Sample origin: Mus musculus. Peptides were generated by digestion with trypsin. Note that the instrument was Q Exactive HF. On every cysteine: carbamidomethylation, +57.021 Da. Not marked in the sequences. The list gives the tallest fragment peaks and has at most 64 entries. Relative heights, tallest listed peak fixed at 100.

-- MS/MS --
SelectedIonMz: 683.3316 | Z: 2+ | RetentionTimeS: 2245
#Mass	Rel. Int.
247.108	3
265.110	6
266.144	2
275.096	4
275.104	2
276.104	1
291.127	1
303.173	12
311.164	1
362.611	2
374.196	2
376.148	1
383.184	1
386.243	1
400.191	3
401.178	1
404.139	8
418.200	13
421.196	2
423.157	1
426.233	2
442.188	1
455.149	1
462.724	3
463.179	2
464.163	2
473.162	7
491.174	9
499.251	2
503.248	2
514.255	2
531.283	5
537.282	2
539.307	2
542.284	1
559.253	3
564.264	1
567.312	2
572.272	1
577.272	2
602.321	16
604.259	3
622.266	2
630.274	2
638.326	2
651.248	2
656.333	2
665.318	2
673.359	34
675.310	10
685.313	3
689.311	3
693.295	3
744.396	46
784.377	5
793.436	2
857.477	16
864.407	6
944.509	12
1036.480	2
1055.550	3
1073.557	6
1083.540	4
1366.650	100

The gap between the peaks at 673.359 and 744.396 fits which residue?
The spacing of 71.037 matches alanine (A), whose residue mass is 71.037.

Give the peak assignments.
303.17 → y3 +GAR
418.20 → y4 +N(deam)
531.28 → y5 +L
602.32 → y6 +A
673.36 → y7 +A
744.40 → y8 +A
857.48 → y9 +L
944.51 → y10 +S
1073.56 → y11 +E
537.28 → y11^2+
622.27 → b5
693.30 → b6 +A
400.19 → y4-H2O
401.18 → y4-NH3
514.26 → y5-NH3
656.33 → y7-NH3
1055.55 → y11-H2O
275.10 → b2-H2O
404.14 → b3-H2O
491.17 → b4-H2O
604.26 → b5-H2O

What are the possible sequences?
- EYESLAAALN(deam)GAR (0.99)